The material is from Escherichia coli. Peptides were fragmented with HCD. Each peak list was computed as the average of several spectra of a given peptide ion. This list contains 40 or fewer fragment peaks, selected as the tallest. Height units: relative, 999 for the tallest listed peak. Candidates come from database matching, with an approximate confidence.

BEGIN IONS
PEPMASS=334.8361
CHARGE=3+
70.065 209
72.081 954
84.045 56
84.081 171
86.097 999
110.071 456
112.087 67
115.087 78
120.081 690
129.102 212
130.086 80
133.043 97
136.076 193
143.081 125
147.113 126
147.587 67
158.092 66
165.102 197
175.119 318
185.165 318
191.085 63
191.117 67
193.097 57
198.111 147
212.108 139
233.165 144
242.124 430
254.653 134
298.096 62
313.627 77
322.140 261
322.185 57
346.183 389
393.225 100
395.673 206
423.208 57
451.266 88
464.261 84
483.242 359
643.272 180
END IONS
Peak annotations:
175.119 y1 +R
346.183 y4 +GGG
483.242 y5 +H
242.124 y5++
643.272 y6 +C(cam)
322.140 y6++
395.673 y7++ +F
158.092 y1-NH3
313.627 y6-NH3++
185.165 a2
298.096 int(C(cam)H)
72.081 immonium V
86.097 immonium L/I
110.071 immonium H
112.087 immonium R-NH3
120.081 immonium F
133.043 immonium C(cam)
Sequence: VLFC(cam)HGGGR [99%]
Mods: carbamidomethylation on C4; Chemical formula: C43H67N15O11S; Share of listed intensity explained: 69%; Protein: Phosphoserine aminotransferase (serC, P23721); Location: 69-77; Protein's organism: Escherichia coli